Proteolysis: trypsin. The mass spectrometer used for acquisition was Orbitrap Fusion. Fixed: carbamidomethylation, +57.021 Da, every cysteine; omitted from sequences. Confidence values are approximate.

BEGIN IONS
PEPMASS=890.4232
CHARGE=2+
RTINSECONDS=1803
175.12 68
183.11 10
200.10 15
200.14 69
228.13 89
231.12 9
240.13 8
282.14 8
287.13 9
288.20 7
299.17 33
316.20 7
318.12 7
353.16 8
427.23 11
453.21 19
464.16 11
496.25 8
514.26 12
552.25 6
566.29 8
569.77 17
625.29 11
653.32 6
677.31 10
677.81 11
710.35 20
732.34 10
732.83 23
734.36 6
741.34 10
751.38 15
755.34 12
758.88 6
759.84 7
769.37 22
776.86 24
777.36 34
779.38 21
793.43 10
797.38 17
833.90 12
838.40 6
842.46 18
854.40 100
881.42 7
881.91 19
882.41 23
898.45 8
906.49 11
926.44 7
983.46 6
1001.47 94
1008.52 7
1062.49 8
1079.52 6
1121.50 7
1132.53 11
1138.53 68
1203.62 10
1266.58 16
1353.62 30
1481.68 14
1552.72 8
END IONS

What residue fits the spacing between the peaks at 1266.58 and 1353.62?
The match is serine (S): gap 87.04, residue mass 87.03.

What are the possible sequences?
1. NLAQSQHFGSGSIYDR: 0.99

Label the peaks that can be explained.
[(175.12, "y(1)"), (200.10, "int AQ"), (200.14, "a(2)"), (228.13, "b(2)"), (282.14, "b(3)-17"), (287.13, "int AQS"), (299.17, "b(3)"), (353.16, "int SQH"), (427.23, "b(4)"), (453.21, "y(3)"), (496.25, "b(5)-18"), (514.26, "b(5)"), (566.29, "y(4)"), (569.77, "y(10)^2"), (625.29, "b(6)-17"), (653.32, "y(5)"), (677.31, "y(12)^2"), (677.81, "y(12)^2+i"), (710.35, "y(6)"), (732.34, "y(13)-18^2"), (732.83, "y(13)-17^2"), (741.34, "y(13)^2"), (751.38, "a(7)"), (776.86, "y(14)^2"), (777.36, "y(14)^2+i"), (779.38, "b(7)"), (797.38, "y(7)"), (854.40, "y(8)"), (881.42, "parent-18^2"), (881.91, "parent-17^2"), (882.41, "parent-17^2+i"), (983.46, "b(9)"), (1001.47, "y(9)"), (1121.50, "y(10)-17"), (1138.53, "y(10)"), (1266.58, "y(11)"), (1353.62, "y(12)"), (1481.68, "y(13)"), (1552.72, "y(14)")]

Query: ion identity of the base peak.
m/z 854.40 is identified as y(8), representing the last 8 residues (GSGSIYDR), charge 1+.

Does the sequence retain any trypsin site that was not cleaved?
There are none.

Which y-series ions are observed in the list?
y1, y3, y4, y5, y6, y7, y8, y9, y10, y11, y12, y13 and y14.